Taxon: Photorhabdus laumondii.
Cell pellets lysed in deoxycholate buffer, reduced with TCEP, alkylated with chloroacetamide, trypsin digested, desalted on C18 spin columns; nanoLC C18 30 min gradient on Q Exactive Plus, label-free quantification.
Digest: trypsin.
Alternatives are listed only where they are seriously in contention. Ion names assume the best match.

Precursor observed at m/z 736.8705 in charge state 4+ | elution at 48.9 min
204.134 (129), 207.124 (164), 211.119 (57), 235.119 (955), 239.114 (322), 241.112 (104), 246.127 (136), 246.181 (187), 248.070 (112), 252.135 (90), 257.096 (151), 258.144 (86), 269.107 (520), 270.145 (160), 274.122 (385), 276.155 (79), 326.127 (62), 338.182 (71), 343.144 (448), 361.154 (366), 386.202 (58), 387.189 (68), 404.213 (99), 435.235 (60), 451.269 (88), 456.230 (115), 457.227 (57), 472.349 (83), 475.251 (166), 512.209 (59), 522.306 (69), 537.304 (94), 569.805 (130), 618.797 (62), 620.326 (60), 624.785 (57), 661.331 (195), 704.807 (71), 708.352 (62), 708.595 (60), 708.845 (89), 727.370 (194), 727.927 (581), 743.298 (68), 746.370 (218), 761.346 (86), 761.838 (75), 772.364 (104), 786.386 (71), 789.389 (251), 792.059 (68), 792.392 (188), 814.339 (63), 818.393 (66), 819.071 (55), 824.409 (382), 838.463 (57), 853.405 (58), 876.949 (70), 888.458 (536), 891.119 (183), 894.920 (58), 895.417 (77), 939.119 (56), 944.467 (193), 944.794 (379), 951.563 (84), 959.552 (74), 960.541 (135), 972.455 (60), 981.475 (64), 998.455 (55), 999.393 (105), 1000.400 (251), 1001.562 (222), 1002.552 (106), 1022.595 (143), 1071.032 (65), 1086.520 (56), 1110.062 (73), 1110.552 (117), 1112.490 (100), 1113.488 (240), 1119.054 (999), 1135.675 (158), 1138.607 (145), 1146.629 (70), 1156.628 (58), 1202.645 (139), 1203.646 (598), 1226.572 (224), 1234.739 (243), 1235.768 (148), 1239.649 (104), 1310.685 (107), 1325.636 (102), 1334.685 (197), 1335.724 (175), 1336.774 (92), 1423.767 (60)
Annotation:
* 207.124 = int PH-CO
* 235.119 = int PH
* 246.127 = a2
* 248.070 = int C(cam)S
* 258.144 = y2-H2O
* 274.122 = b2
* 276.155 = y2
* 343.144 = b3-H2O
* 361.154 = b3
* 386.202 = y3-H2O
* 387.189 = y3-NH3
* 404.213 = y3
* 435.235 = int SIPH
* 456.230 = b4-H2O
* 457.227 = b4-H2O M+1
* 475.251 = y4
* 569.805 = y9^2
* 620.326 = y10^2
* 661.331 = y5
* 708.352 = b6
* 708.595 = y24^4
* 708.845 = y24^4 M+1
* 743.298 = int PSYHEE
* 746.370 = y19^3
* 761.346 = b13^2
* 761.838 = b13^2 M+1
* 772.364 = y6-NH3
* 789.389 = y6
* 792.059 = y20^3
* 792.392 = y20^3 M+1
* 824.409 = y21^3
* 853.405 = b15^2
* 876.949 = y15^2
* 888.458 = y7
* 891.119 = y23^3
* 894.920 = b16-H2O^2
* 895.417 = b16-H2O^2 M+1
* 944.467 = y24^3
* 944.794 = y24^3 M+1
* 972.455 = b17^2
* 1119.054 = y19^2
* 1138.607 = y9
* 1239.649 = y10
* 1310.685 = y11
* 1423.767 = y12
Proposed sequence: IC(cam)SIPHPSYHEEALATHIVQWAQEK - 0.90
Calculated monoisotopic mass: 2943.4338 Da; Mass error: +6.5 ppm; Bond coverage: 18 of 24; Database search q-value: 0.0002; Protein match: Cytosol non-specific dipeptidase (pepD, A0A6L9JLP9); Position in protein: 19-43; Observed mass: 2943.453 Da; Order not fixed by the main ion series: P7-H10, E11-A13, E24-K25
Further peaks fit a co-eluting peptide: HTVIALTSIYGIGK (2+), giving y2 204.134, b2 239.114, b3 338.182, b4 451.269, b5 522.306, y5 537.304, y8 838.463, y9 951.563, y10 1022.595, y11 1135.675, b11 1156.628, y12 1234.739